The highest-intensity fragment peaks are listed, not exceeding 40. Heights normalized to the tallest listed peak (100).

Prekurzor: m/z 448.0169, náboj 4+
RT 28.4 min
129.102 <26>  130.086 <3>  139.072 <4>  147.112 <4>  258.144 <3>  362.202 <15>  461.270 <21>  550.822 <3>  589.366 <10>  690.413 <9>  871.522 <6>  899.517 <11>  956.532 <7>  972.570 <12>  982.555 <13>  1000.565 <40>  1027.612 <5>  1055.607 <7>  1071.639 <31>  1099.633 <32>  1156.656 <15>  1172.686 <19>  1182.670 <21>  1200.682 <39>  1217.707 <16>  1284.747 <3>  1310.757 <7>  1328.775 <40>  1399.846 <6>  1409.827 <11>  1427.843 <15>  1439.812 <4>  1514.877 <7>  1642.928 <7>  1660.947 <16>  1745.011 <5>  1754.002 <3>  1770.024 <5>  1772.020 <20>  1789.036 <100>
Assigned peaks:
- y1 +K, 147.112
- y3 +SQ, 362.202
- y4 +V, 461.270
- y5 +K, 589.366
- y6 +T, 690.413
- b8, 899.517
- b9 +T, 1000.565
- b10 +V, 1099.633
- b11 +T, 1200.682
- b12 +K, 1328.775
- b13 +V, 1427.843
- b14 +S, 1514.877
- b15 +Q, 1642.928
- y1-H2O, 129.102
- y1-NH3, 130.086
- y2-NH3, 258.144
- b9-H2O, 982.555
- b11-H2O, 1182.670
- b12-H2O, 1310.757
- b13-H2O, 1409.827
- a8, 871.522
- a9, 972.570
- a10, 1071.639
- a11, 1172.686
- a13, 1399.846
- p, 1789.036
Ranked matches:
#1 GPRTFRAITVTKVSQK (0.99)
Matched intensity: 82%
Protein: Alpha-fetoprotein (AFP, Q3SZ57)
Position in protein: 231-246
Organism: Bos taurus
Precursor neutral mass: 1788.038 Da

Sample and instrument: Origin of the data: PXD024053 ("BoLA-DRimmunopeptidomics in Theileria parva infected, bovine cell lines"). The sample was prepared from Bos taurus. Digestion: none; peptides measured without protease treatment.